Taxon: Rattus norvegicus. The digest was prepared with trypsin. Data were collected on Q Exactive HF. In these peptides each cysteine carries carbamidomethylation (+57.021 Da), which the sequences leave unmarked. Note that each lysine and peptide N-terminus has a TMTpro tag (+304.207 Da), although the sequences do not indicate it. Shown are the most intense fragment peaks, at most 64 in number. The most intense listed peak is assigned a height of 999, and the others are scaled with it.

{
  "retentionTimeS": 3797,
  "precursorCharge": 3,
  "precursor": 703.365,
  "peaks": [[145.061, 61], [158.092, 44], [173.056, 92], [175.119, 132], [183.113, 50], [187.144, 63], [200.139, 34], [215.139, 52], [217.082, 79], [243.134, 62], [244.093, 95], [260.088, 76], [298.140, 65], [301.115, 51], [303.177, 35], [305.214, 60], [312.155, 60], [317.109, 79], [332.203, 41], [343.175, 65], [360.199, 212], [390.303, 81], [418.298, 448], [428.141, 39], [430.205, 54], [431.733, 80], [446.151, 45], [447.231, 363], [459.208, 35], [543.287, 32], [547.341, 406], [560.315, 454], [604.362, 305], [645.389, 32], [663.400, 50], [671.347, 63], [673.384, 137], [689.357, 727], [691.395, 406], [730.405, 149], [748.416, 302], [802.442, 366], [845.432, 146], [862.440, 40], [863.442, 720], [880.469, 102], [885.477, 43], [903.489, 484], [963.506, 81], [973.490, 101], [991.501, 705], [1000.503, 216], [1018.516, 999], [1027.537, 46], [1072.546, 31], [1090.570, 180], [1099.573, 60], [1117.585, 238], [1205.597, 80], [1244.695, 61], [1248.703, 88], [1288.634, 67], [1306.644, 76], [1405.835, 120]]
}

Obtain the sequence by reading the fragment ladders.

The neutral mass is 2107.073 Da for the 3+ precursor at m/z 703.365.

y ladder (C-terminus first), start = water + proton (19.018):
y1 175.119: +156.101 = R
y(n) 303.177: +128.058 = a gap that could be Q, or A + G
y(n) 360.199: +57.022 = G
y(n) 447.231: +87.032 = S
y(n) 560.315: +113.084 = L/I
y(n) 689.357: +129.042 = E
y(n) 802.442: +113.085 = L/I
y(n) 903.489: +101.047 = T
y(n) 1018.516: +115.027 = D
y(n) 1117.585: +99.069 = V
Beyond the last y ion, up to the whole peptide (MH+): 990.50 = an unassigned stretch

b series read N-terminus first; origin at a proton (1.007):
b1 418.298: +417.291 = L/I with the terminal +304.21
b2 547.341: +129.043 = E
b3 604.362: +57.021 = G
b4 691.395: +87.033 = S
b5 748.416: +57.021 = G
b6 863.442: +115.026 = D
b7 991.501: +128.059 = Q
b8 1090.570: +99.069 = V
b9 1205.597: +115.027 = D
b10 1306.644: +101.047 = T

Together the steps give LEGSGDQVDTLELSG<gap 128.058>R, with each open stretch written as its mass. Leu and Ile weigh the same, so both are written L.

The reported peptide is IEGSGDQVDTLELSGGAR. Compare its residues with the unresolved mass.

128.058 Da is GA, whose residues add up to 128.059.
Peptide mass: 2107.072 Da (calculated).

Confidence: 0.99
Ions assigned:
  175.12 y1
  303.18 y3
  360.20 y4
  447.23 y5
  560.32 y6
  689.36 y7
  802.44 y8
  903.49 y9
  1018.52 y10
  1117.59 y11
  418.30 b1
  547.34 b2
  604.36 b3
  691.40 b4
  748.42 b5
  863.44 b6
  991.50 b7
  1090.57 b8
  1205.60 b9
  1306.64 b10
  158.09 y1-NH3
  343.18 y4-NH3
  430.21 y5-NH3
  543.29 y6-NH3
  671.35 y7-H2O
  885.48 y9-H2O
  1000.50 y10-H2O
  1099.57 y11-H2O
  673.38 b4-H2O
  730.41 b5-H2O
  845.43 b6-H2O
  973.49 b7-H2O
  1288.63 b10-H2O
  390.30 a1
  663.40 a4
  963.51 a7
  145.06 int. GS
  173.06 int. GD
  187.14 int. TL-CO
  215.14 int. TL
  217.08 int. DT
  243.13 int. LE
  244.09 int. DQ
  260.09 int. SGD
  301.12 int. GDQ
  317.11 int. GSGD
  459.21 int. DTLE
  305.21 whole tag